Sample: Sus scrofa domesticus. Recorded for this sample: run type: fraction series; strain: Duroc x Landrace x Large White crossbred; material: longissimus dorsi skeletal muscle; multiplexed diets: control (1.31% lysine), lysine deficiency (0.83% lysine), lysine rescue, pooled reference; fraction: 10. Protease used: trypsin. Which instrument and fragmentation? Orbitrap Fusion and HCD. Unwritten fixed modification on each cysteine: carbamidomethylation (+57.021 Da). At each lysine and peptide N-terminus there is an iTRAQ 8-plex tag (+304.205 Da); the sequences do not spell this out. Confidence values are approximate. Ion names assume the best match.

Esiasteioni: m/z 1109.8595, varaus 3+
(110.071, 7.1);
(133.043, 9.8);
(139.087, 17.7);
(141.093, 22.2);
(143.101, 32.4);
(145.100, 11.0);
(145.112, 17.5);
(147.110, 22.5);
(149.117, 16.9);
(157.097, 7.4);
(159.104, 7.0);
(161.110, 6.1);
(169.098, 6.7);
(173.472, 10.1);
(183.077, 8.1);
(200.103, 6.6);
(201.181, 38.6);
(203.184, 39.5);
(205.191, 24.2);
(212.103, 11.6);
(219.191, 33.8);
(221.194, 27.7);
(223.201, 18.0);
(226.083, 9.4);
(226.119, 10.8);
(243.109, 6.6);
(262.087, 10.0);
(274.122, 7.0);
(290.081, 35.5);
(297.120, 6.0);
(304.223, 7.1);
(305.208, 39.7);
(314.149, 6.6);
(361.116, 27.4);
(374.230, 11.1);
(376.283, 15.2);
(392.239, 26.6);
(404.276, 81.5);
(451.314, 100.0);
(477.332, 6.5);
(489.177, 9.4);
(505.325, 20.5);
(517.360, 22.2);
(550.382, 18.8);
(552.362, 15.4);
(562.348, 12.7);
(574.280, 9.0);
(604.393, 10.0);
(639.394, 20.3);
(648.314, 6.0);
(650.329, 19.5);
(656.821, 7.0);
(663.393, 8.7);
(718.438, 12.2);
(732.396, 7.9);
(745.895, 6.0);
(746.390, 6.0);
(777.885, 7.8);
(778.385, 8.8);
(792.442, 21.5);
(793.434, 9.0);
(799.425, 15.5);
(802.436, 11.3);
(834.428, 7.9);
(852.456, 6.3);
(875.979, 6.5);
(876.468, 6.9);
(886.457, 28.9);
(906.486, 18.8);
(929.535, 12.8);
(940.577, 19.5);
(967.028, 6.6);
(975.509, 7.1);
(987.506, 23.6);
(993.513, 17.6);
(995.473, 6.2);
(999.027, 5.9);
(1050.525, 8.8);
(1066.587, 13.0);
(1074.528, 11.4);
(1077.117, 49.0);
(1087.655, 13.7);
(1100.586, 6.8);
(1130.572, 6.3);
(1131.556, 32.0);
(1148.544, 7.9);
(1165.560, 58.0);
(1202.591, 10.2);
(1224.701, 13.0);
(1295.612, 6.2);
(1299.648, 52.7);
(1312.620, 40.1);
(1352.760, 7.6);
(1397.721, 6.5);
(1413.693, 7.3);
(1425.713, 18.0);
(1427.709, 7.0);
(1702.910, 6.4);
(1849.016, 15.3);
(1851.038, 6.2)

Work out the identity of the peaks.
451.314 -> y1; 552.362 -> y2; 639.394 -> y3; 799.425 -> y4; 886.457 -> y5; 987.506 -> y6; 1074.528 -> y7; 1131.556 -> y8; 1202.591 -> y9; 1299.648 -> y10; 650.329 -> y10(2+); 1413.693 -> y11; 392.239 -> b1; 505.325 -> b2; 562.348 -> b3; 663.393 -> b4; 792.442 -> b5; 1148.544 -> b9-H2O; 1295.612 -> b10-H2O; 477.332 -> a2; 226.119 -> int(PAG); 361.116 -> int(CEA); 489.177 -> int(CEAQ); 133.043 -> immonium C(cam)

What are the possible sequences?
1. SLGTEDSGDFICEAQNPAGSTSCSTK, firm

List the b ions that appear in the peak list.
b1, b2, b3, b4 and b5.

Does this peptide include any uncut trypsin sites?
It has none.

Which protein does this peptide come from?
Titin (A0A480SN35), residues 952 to 977; the same sequence is also encoded elsewhere (other genes: 1).

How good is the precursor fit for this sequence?
The error is +2.2 ppm, given a calculated m/z of 1109.8570.